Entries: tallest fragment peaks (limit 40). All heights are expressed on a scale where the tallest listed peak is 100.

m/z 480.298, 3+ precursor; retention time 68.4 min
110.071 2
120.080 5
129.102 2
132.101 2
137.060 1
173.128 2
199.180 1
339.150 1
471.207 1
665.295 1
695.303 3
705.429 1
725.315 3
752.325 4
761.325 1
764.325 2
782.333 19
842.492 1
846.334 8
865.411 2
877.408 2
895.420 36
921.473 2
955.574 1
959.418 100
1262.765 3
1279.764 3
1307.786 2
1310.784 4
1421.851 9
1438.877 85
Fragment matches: 132.10 (y(1)), 705.43 (y(7)), 842.49 (y(8)), 955.57 (y(9)), 1310.78 (y(12)), 1307.79 (b(12)), 1438.88 (p), 110.07 (imm. H), 120.08 (imm. F)
Top hit: KLIEIHGKAGLFL, good, 90%
Mods: none
Molecular formula: C69H115N17O16
Explained intensity: 33%
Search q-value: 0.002
Neutral mass: 1437.872 Da
Residues whose order the peaks leave open: L2-E4, G7-F12

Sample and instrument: The material is from Homo sapiens. Take into account that no protease digestion was applied to these peptides. Instrument used: Orbitrap Fusion.